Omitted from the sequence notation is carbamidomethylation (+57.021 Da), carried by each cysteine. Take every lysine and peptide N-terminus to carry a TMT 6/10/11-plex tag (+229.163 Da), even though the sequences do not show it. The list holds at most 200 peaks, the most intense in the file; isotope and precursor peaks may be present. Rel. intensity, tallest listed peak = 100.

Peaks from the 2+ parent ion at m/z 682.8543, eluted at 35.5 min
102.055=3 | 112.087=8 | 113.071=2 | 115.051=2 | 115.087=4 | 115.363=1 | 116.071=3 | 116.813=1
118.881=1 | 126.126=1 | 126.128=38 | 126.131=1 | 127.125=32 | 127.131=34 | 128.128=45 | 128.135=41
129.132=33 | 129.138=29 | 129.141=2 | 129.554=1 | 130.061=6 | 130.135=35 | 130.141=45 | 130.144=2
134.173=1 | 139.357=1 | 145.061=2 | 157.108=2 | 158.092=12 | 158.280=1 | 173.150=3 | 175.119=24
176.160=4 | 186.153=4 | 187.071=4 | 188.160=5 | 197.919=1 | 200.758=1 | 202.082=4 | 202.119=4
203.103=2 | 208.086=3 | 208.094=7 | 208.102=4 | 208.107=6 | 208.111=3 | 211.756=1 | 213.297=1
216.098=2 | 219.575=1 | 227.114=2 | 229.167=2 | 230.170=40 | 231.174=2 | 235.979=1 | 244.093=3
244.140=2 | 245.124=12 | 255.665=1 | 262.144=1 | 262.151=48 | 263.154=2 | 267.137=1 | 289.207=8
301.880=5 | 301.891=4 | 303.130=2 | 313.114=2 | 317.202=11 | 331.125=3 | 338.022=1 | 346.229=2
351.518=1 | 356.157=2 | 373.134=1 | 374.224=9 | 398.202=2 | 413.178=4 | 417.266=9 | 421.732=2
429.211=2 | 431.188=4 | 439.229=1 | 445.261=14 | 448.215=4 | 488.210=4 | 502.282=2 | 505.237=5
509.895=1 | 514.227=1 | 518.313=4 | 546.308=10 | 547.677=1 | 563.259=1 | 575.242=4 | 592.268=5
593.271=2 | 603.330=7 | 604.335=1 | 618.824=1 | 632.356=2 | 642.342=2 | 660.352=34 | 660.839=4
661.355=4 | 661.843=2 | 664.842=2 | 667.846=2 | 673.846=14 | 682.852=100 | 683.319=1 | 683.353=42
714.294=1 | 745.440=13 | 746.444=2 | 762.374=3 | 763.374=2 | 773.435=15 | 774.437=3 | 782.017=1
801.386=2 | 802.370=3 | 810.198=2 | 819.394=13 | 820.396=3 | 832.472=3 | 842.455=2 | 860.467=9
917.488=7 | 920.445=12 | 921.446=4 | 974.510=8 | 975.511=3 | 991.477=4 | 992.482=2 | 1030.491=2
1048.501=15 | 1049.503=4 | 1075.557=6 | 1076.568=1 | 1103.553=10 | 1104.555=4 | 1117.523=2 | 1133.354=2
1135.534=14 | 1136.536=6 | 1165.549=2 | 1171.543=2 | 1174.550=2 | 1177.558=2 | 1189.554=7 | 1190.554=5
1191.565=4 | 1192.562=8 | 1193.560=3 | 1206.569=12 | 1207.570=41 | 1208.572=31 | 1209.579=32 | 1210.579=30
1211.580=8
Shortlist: {"SGATGGLSGGESR": "near certain"}
PTMs: only the fixed ones
Theoretical neutral mass: 1363.6895 Da
Precursor mass error: +3.4 ppm
Intensity explained: 74%
Bonds covered: 12 of 12
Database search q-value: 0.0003
Protein: Centromere protein V (Cenpv, Q9CXS4)
Peaks accounted for:
  175.119 y1+
  262.151 y2+
  448.215 y4+
  505.237 y5+
  592.268 y6+
  762.374 y8+
  819.394 y9+
  920.445 y10+
  991.477 y11+
  1048.501 y12+
  317.202 b1+
  374.224 b2+
  445.261 b3+
  546.308 b4+
  603.330 b5+
  660.352 b6+
  773.435 b7+
  860.467 b8+
  917.488 b9+
  974.510 b10+
  1103.553 b11+
  157.108 y1-H2O+
  158.092 y1-NH3+
  244.140 y2-H2O+
  245.124 y2-NH3+
  431.188 y4-NH3+
  488.210 y5-NH3+
  575.242 y6-NH3+
  801.386 y9-H2O+
  802.370 y9-NH3+
  1030.491 y12-H2O+
  642.342 b6-H2O+
  842.455 b8-H2O+
  289.207 a1+
  346.229 a2+
  417.266 a3+
  518.313 a4+
  632.356 a6+
  745.440 a7+
  832.472 a8+
  1075.557 a11+
  673.846 parent-H2O++
  682.852 parent++
  115.051 int GG
  145.061 int SG
  187.071 int GE
  202.082 int SGG
  216.098 int TGG
  244.093 int GGE
  331.125 int SGGE
  102.055 E immonium
  112.087 R-NH3 immonium
  230.170 whole tag
  126.126 tag reporter
  126.128 tag reporter
  126.131 tag reporter
  127.125 tag reporter
  127.131 tag reporter
  128.128 tag reporter
  128.135 tag reporter
  129.132 tag reporter
  129.138 tag reporter
  129.141 tag reporter
  130.135 tag reporter
  130.141 tag reporter
  130.144 tag reporter
  231.174 whole tag M+1
  263.154 y2+ M+1
  593.271 y6+ M+1
  604.335 b5+ M+1
  661.355 b6+ M+1
  683.353 parent++ M+1
  746.444 a7+ M+1
  763.374 y8+ M+1
  774.437 b7+ M+1
  820.396 y9+ M+1
  921.446 y10+ M+1
  975.511 b10+ M+1
  992.482 y11+ M+1
  1049.503 y12+ M+1
  1076.568 a11+ M+1
  1104.555 b11+ M+1

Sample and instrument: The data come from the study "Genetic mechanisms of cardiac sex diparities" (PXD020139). In terms of species, the sample is from Mus musculus. Experimental condition: material: heart; mixed conditions: sexes and strains or genotypes in one TMT set; fraction: 3. Protein digestion was performed with trypsin. Mass spectrometer Q Exactive HF, fragmentation HCD.